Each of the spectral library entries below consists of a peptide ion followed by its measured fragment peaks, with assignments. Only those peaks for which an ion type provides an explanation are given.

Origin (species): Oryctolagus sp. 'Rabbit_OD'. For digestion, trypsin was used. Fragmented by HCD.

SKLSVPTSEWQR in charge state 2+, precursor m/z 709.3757
101.0716:12 [Imm-Q]
102.0555:11 [Imm-E]
112.0873:10 [Imm-R-NH3]
158.0926:18 [y1-NH3]
159.0919:41 [Imm-W]
175.1193:47 [y1]
198.1240:21 [b2-H2O]
199.1080:20 [b2-NH3]
216.1346:73 [b2]
311.2081:36 [b3-H2O]
329.2186:30 [b3]
357.2135:73 [b7^2]
415.1830:9 [internal-PTSE]
416.2507:14 [b4]
487.3246:12 [a5]
489.2571:13 [y3]
497.3083:17 [b5-H2O]
515.3194:31 [b5]
903.4330:100 [y7]
1002.5024:12 [y8]
1089.5341:33 [y9]
1202.6179:25 [y10]
Estimated confidence: almost certain